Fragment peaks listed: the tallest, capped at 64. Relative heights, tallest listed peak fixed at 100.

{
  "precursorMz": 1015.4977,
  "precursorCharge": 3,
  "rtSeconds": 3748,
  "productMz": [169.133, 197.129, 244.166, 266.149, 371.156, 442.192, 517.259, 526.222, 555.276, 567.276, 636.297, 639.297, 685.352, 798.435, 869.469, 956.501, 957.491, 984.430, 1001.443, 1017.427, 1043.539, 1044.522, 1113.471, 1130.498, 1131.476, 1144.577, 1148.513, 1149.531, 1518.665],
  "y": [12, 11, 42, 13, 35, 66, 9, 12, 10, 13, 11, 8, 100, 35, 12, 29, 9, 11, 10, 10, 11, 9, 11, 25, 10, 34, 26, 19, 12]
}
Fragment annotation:
mz,ion
685.352,y7
442.192,internal-PASAD
244.166,y2
371.156,internal-PASD
798.435,y8
1144.577,y12
956.501,y10
1148.513,b10
1130.498,b10-H2O
567.276,internal-PASDPV
169.133,internal-PV-CO
869.469,y9
1518.665,b14
1043.539,y11
197.129,internal-PV
1001.443,b9
1131.476,b10-NH3
517.259,y5
639.297,b6-NH3
Likeliest peptide: QLDEGLEDTFPASDPVSVTSSAIPASADPK - probable
Modifications: none
Theoretical neutral mass: 3043.4510 Da
Share of listed intensity explained: 81%
Bonds covered: 11 of 29
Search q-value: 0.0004
Source protein: Uncharacterized protein (BruAb1_1196, Q57CV0)
Residues: 113-142
Protein's organism: Brucella abortus

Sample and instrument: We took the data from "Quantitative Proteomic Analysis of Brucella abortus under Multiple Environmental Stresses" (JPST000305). The sample comes from Brucella abortus. The enzyme used for digestion was trypsin. Spectrometer: Q Exactive.